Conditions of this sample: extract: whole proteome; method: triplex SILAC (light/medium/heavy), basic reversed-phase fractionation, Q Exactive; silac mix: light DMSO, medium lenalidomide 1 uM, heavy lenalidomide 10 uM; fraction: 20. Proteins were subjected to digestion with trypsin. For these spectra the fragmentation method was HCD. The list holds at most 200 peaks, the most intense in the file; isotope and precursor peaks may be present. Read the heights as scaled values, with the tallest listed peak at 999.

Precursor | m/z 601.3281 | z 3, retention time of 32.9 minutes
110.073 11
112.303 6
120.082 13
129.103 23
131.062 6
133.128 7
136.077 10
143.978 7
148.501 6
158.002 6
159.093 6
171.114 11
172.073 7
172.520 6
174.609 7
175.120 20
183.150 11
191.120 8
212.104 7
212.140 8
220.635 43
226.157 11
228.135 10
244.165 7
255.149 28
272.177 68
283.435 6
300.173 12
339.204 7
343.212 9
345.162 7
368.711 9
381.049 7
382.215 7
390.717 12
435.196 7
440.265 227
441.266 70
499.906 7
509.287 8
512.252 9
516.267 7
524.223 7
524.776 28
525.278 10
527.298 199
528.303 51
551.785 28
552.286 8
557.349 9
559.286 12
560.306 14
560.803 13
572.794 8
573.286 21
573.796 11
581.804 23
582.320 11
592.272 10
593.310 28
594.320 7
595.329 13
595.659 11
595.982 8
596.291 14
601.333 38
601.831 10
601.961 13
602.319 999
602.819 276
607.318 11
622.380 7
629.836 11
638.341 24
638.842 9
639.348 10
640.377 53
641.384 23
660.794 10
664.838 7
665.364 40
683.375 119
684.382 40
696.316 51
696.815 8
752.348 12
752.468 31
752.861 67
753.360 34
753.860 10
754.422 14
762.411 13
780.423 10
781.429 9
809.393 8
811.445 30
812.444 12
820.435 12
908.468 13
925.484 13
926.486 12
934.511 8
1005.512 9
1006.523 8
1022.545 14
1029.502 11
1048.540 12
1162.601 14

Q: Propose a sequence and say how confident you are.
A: LGGPKETPPNGNLSPAPR
Estimated probability: 0.99

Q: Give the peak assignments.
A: y1 (175.120) | y2 (272.177) | y3 (343.212) | y4 (440.265) | y4++ (220.635) | y5 (527.298) | y6 (640.377) | y7 (754.422) | y8 (811.445) | y9 (925.484) | y10 (1022.545) | y11++ (560.306) | b2 (171.114) | b3 (228.135) | b6 (582.320) | b7 (683.375) | b8 (780.423) | b8++ (390.717) | b11 (1048.540) | b11++ (524.776) | b12 (1162.601) | b12++ (581.804) | b13++ (638.341) | y2-NH3 (255.149) | y5-H2O (509.287) | y6-H2O (622.380) | y7-H2O++ (368.711) | y9-NH3 (908.468) | y10-NH3 (1005.512) | y11-NH3++ (551.785) | b7-H2O (665.364) | b8-H2O (762.411) | b11-NH3++ (516.267) | b12-H2O++ (572.794) | b12-NH3++ (573.286) | b13-NH3++ (629.836) | p-H2O+++ (595.329) | NG internal (172.073) | PN internal (212.104) | PK internal (226.157) | PPNGNL internal (593.310) | y4 iso1 (441.266) | b11++ iso1 (525.278) | y5 iso1 (528.303) | y11-NH3++ iso1 (552.286) | y11++ iso1 (560.803) | p-H2O+++ iso1 (595.659) | b13++ iso1 (638.842) | b13++ iso2 (639.348) | y6 iso1 (641.384) | b7 iso1 (684.382) | b8 iso1 (781.429) | y8 iso1 (812.444) | y9 iso1 (926.486) | y10-NH3 iso1 (1006.523)

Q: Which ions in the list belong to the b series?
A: b2, b3, b6, b7, b8, b11, b12 and b13.

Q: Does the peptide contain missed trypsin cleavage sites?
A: 1 (after K5).

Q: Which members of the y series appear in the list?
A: y1, y2, y3, y4, y5, y6, y7, y8, y9, y10 and y11.